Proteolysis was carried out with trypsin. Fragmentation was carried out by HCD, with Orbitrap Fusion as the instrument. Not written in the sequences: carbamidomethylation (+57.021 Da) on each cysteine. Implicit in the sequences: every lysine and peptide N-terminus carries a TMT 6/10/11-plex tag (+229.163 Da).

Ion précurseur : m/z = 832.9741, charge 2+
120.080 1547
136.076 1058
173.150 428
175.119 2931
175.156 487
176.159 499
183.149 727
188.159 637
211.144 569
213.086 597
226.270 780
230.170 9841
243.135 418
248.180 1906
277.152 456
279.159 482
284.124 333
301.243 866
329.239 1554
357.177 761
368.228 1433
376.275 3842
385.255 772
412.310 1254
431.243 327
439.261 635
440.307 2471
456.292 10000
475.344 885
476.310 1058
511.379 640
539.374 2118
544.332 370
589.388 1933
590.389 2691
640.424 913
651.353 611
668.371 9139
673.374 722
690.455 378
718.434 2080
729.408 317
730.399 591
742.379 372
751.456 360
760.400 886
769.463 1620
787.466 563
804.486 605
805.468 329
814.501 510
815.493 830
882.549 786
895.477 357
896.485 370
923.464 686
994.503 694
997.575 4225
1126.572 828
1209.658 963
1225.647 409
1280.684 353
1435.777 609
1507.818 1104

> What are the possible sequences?
1. PLVTELDPDAPIR, high, 99%

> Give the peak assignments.
175.119 [y1], 183.149 [int. PI-CO], 211.144 [int. PI], 213.086 [int. DP], 230.170 [whole tag], 243.135 [int. EL], 284.124 [int. PDA], 368.228 [y3-NH3], 385.255 [y3], 412.310 [a2], 439.261 [y4-NH3], 440.307 [b2], 456.292 [y4], 511.379 [a3], 539.374 [b3], 640.424 [b4], 668.371 [y6], 751.456 [b5-H2O], 769.463 [b5], 882.549 [b6], 896.485 [y8], 997.575 [b7], 1126.572 [y10], 1209.658 [b9], 1225.647 [y11], 1280.684 [b10]

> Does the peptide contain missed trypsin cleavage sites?
None present.

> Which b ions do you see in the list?
b2, b3, b4, b5, b6, b7, b9 and b10.

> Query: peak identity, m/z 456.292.
The peak at m/z 456.292 is the ion y4, which here means the last 4 residues (APIR), charge 1+.

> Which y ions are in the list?
y1, y3, y4, y6, y8, y10 and y11.